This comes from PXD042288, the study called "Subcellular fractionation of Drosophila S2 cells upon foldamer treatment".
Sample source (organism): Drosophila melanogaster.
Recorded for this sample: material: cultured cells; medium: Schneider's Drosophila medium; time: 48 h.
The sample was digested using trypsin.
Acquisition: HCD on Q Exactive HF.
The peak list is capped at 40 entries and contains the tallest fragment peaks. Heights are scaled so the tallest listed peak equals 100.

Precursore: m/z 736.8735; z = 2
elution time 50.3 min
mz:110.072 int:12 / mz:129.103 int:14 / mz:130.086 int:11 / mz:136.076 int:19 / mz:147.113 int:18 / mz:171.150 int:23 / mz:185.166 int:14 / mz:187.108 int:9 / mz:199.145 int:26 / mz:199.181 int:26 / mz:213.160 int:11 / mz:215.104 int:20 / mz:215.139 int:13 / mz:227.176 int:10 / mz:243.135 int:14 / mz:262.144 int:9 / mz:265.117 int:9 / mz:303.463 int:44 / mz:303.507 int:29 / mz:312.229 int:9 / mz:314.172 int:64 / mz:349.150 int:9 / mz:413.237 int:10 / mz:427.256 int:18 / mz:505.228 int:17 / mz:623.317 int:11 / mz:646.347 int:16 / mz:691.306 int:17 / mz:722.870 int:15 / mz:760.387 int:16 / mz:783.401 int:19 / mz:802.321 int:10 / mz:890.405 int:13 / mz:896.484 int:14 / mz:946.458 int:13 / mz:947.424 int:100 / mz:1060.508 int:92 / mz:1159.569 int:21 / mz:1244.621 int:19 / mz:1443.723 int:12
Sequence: VDVVLGAQWGDEGK
Conf.: firm
Precursor mass error: +1.2 ppm; Matched intensity: 60%; Bonds covered: 8 of 13
Explained peaks: 129.103 = y1-H2O+, 130.086 = y1-NH3+, 147.113 = y1+, 171.150 = internal-VV-CO, 185.166 = internal-VL-CO, 187.108 = a2+, 199.145 = internal-VV, 213.160 = internal-VL, 215.104 = b2+, 312.229 = internal-VVL, 314.172 = b3+, 413.237 = b4+, 427.256 = internal-DVVL, 505.228 = y5+, 691.306 = y6+, 890.405 = y8+, 947.424 = y9+, 1060.508 = y10+, 1159.569 = y11+